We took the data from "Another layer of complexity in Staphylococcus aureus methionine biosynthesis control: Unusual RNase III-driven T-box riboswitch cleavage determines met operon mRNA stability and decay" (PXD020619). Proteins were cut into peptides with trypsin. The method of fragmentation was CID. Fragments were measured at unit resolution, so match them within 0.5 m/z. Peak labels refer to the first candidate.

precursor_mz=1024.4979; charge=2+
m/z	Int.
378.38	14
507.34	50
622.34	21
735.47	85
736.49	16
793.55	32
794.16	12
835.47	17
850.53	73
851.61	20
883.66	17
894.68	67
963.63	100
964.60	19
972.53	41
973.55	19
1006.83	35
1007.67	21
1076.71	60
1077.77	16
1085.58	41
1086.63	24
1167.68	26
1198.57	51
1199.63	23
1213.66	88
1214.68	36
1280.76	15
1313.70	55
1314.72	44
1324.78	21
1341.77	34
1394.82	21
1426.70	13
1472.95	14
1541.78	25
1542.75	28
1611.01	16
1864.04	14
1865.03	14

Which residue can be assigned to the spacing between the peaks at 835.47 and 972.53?
A residue mass of 137.06, that of histidine (H), matches the observed gap of 137.06.

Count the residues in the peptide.
The peptide is 17 residues long.

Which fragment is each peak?
378.38 -> y3, 507.34 -> y4, 622.34 -> y5, 735.47 -> y6, 736.49 -> y6 iso1, 793.55 -> y13²⁺, 835.47 -> b7, 850.53 -> y7, 851.61 -> y7 iso1, 894.68 -> y15²⁺, 963.63 -> y8, 964.60 -> y8 iso1, 972.53 -> b8, 973.55 -> b8 iso1, 1076.71 -> y9, 1077.77 -> y9 iso1, 1085.58 -> b9, 1086.63 -> b9 iso1, 1198.57 -> b10, 1199.63 -> b10 iso1, 1213.66 -> y10, 1214.68 -> y10 iso1, 1313.70 -> b11, 1314.72 -> b11 iso1, 1324.78 -> y11-NH3, 1341.77 -> y11, 1426.70 -> b12, 1472.95 -> y12, 1541.78 -> b13, 1542.75 -> b13 iso1, 1864.04 -> b16, 1865.03 -> b16 iso1

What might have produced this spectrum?
MESDLMQHIIDLDEGK[Label:13C(6)15N(2)]R[Label:13C(6)15N(4)]
Confidence: 99%

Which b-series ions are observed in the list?
b7, b8, b9, b10, b11, b12, b13 and b16.

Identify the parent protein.
Phosphoribosylamine--glycine ligase (purD, P65895), residues 298 to 314.

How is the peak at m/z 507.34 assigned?
The ion y4 accounts for m/z 507.34: the last 4 residues (EGKR), charge 1+.